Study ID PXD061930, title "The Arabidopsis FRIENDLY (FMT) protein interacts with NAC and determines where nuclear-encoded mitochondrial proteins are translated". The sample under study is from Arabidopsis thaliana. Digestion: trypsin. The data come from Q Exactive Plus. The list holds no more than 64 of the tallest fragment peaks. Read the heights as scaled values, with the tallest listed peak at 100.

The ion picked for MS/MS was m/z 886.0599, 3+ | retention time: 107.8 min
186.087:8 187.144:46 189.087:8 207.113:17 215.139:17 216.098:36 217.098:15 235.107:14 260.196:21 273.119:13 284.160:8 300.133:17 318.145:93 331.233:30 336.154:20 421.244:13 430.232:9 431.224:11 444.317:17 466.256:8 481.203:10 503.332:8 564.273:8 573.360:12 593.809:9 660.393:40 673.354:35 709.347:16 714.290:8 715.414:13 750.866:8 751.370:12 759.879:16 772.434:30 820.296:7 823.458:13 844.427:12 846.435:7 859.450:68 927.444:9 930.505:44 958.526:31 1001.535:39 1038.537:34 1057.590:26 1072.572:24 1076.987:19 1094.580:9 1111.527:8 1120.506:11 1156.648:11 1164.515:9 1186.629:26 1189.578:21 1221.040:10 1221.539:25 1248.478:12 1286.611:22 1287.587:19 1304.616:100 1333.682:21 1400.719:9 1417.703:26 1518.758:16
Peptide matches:
- TNGGSSGEDWM[Oxidation]NAFNAAASGPDSLKR, confident
Modified residues: oxidation on M11; Mass error: -1.5 ppm; Backbone bonds with an ion: 14 of 25; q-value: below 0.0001
Interpreted peaks:
y4 503.332
y6 715.414
y7 772.434
y8 859.450
y8(2+) 430.232
y9 930.505
y10 1001.535
y11 1072.572
y12 1186.629
y12(2+) 593.809
y13 1333.682
y15 1518.758
y15(2+) 759.879
y20(2+) 1076.987
y21(2+) 1120.506
y24(2+) 1221.040
b2 216.098
b3 273.119
y15-H2O(2+) 750.866
y15-NH3(2+) 751.370
y24(2+) iso1 1221.539